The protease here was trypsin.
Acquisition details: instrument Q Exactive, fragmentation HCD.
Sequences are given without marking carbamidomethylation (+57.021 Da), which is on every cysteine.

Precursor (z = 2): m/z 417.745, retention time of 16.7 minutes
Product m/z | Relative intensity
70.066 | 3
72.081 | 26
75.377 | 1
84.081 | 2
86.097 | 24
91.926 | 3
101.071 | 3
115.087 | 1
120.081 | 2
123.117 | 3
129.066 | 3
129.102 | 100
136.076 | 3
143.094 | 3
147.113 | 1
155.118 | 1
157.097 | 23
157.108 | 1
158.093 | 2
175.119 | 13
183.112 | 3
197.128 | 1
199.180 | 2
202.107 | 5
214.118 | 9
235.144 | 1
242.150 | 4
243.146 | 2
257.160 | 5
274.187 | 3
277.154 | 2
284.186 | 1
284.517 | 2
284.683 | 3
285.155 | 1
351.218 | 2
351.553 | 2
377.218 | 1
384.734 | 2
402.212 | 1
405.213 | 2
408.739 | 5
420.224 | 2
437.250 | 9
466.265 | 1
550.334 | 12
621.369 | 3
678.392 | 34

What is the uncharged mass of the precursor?
Mass (neutral) 833.475 Da, computed as (m/z − 1.00728) × 2.

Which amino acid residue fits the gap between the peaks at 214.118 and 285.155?
The residue matching the gap of 71.037 is alanine (A), residue mass 71.037.

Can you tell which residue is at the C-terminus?
R = arginine.

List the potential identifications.
GVGALYVR
Certainty: 99%

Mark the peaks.
175.119: y1, 274.187: y2, 437.250: y3, 550.334: y4, 621.369: y5, 678.392: y6, 157.097: b2, 214.118: b3, 285.155: b4, 157.108: y1-H2O, 158.093: y1-NH3, 257.160: y2-NH3, 420.224: y3-NH3, 129.102: a2, 408.739: parent-H2O++, 101.071: int(GA-CO), 129.066: int(GA), 242.150: int(GAL), 277.154: int(LY), 405.213: int(GALY), 72.081: immonium V, 86.097: immonium L/I, 136.076: immonium Y

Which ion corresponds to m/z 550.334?
Identity of m/z 550.334: y4 - the last 4 residues (LYVR), charge 1+.